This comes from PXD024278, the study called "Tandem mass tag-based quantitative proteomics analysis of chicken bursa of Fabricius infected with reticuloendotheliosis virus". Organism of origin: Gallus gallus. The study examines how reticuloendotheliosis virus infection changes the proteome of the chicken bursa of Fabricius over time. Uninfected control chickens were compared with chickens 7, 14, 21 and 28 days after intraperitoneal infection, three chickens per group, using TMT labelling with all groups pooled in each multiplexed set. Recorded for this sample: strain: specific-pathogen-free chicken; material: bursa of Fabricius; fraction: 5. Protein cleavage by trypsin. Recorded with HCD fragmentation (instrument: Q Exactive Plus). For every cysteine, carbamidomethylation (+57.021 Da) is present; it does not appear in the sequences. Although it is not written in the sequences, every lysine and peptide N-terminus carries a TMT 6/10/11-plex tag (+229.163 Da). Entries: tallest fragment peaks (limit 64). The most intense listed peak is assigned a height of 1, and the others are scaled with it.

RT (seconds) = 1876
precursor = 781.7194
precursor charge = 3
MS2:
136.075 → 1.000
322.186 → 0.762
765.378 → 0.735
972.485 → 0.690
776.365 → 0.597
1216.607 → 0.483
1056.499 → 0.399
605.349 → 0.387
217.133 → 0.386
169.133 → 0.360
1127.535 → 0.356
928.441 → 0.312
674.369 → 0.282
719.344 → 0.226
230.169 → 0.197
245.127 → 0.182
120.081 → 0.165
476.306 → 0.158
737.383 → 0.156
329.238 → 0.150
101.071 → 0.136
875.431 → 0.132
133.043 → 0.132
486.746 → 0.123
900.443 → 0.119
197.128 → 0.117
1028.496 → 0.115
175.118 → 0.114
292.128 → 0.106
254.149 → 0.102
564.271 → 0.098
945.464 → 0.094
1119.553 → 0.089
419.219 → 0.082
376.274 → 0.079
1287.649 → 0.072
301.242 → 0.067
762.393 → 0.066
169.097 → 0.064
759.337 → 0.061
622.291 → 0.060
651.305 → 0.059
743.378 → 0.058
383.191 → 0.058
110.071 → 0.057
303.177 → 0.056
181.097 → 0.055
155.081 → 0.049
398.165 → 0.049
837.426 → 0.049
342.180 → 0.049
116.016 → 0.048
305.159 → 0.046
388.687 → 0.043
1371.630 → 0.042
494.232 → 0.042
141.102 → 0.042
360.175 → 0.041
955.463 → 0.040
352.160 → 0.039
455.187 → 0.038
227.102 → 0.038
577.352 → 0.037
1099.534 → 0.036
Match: VFECYQAPFPVGPGAGDFR [very high, 99%]
Modified residues: only the fixed ones
Molecular formula: C106[13C]4H156N25[15N]O29S
Calculated monoisotopic mass: 2342.1357 Da
Backbone bonds with an ion: 16 of 18
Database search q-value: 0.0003
Neutral mass: 2342.136 Da
Order taken from the database: G14-A15, G16-D17
Identified fragments:
175.118	y1
322.186	y2
494.232	y4
622.291	y6
719.344	y7
360.175	y7²⁺
776.365	y8
388.687	y8²⁺
875.431	y9
972.485	y10
486.746	y10²⁺
1119.553	y11
1216.607	y12
1287.649	y13
329.238	b1
476.306	b2
605.349	b3
765.378	b4
928.441	b5
1056.499	b6
1127.535	b7
305.159	y2-NH3
759.337	y8-NH3
955.463	y10-NH3
301.242	a1
577.352	a3
737.383	a4
900.443	a5
1099.534	a7
141.102	internal-AP-CO
155.081	internal-GP
169.097	internal-AP
169.133	internal-PV-CO
197.128	internal-PV
217.133	internal-PF-CO
245.127	internal-PF
254.149	internal-PVG
292.128	internal-YQ
342.180	internal-PFP
398.165	internal-PGAGD
101.071	imm. Q
120.081	imm. F
133.043	imm. C(cam)
136.075	imm. Y
230.169	cleaved tag